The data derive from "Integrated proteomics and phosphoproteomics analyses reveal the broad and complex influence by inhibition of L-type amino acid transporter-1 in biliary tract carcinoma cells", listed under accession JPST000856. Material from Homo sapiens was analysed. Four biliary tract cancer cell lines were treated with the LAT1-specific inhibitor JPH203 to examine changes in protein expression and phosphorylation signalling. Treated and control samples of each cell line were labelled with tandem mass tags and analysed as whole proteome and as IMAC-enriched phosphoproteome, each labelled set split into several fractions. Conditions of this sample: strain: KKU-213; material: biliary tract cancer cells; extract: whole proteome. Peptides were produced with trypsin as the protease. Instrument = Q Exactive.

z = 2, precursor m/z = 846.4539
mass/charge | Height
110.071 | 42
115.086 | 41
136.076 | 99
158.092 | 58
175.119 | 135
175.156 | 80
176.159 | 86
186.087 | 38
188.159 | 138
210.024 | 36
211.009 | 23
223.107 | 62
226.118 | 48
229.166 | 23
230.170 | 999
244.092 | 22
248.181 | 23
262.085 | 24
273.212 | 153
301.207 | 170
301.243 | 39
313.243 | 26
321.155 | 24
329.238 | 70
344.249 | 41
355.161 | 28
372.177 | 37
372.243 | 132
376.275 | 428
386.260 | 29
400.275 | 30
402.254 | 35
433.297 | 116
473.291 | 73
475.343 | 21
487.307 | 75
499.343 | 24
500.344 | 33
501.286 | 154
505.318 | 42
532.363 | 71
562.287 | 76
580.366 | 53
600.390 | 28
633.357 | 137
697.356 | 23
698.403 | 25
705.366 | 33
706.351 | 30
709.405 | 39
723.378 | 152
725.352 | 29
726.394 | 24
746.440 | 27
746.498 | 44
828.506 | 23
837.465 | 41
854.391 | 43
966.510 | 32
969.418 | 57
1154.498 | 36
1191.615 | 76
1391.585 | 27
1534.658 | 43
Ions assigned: 376.275 is y(1) | 433.297 is y(2) | 580.366 is y(3) | 709.405 is y(4) | 837.465 is y(5) | 966.510 is y(6) | 1191.615 is y(8) | 301.207 is b(1) | 372.243 is b(2) | 501.286 is b(3) | 726.394 is b(5) | 273.212 is a(1) | 344.249 is a(2) | 473.291 is a(3) | 698.403 is a(5) | 355.161 is int EPQ | 230.170 is whole tag
Suggested sequence: [+229.1629]-AAEPQEQEFGK[+229.1629], probability 99%
PTMs: a TMT 6/10/11-plex tag on the N-terminus and a TMT 6/10/11-plex tag on K11 | Molecular formula: C69[13C]8H120N16[15N]2O24 | Theoretical neutral mass: 1690.8932 Da | Mass error: +0.0 ppm | Cleavages seen: 9 of 10 | Protein: 182 kDa tankyrase-1-binding protein (TNKS1BP1, Q9C0C2) | Position in protein: 944-954 | Organism: Homo sapiens | Neutral mass: 1690.893 Da | Order taken from the database: P4-Q5